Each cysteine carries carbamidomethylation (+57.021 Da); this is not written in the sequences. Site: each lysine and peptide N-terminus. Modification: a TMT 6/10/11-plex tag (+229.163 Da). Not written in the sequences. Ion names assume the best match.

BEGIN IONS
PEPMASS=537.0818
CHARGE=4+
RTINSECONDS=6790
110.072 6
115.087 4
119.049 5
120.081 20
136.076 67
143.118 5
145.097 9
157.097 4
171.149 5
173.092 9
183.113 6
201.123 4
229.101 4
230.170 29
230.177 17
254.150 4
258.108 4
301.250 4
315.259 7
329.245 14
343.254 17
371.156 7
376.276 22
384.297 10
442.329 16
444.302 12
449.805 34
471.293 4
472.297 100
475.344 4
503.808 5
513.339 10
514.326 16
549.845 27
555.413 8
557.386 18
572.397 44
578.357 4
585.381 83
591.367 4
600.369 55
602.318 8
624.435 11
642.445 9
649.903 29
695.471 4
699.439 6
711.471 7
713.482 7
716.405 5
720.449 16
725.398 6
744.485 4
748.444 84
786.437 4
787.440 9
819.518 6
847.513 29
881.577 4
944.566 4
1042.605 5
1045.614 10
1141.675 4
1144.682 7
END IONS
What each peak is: b2 = 472.30; b4 = 748.44; b3 = 585.38; immonium Y = 136.08; y9^2+ = 600.37; y3 = 572.40; y6^2+ = 449.81; b5 = 847.51; whole tag = 230.17; y10^2+ = 649.90; y8^2+ = 549.85; y1 = 376.28; a3 = 557.39; b1 = 343.25; y7^2+ = 514.33; a4 = 720.45; a2 = 444.30; int TA-28 = 145.10; int TA = 173.09; y4-17 = 711.47; a1 = 315.26; int VT-18 = 183.11; a5 = 819.52; y11^2+ = 699.44; y9-18^2+ = 591.37; y6-17 = 881.58; int VT = 201.12; y2 = 475.34; int AEG = 258.11
Peptide candidates: {"LEIYVVTAEGLRPVK": 0.99}
PTMs: only the fixed ones; Formula: C94[13C]8H171N21[15N]2O26; Calculated monoisotopic mass: 2144.2975 Da; Matched intensity: 75%; Cleavages seen: 12 of 14; Species: Homo sapiens; Stretches of unproven order: G10-R12

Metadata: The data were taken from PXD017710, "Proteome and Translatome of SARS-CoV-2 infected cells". Organism: Homo sapiens. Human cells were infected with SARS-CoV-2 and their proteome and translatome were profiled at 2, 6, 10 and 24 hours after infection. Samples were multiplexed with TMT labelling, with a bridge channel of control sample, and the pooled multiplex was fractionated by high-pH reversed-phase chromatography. The sample: run type: fraction series; material: cells; fraction: 7. Protein digestion was performed with trypsin. MS/MS on Q Exactive HF, fragmentation by HCD.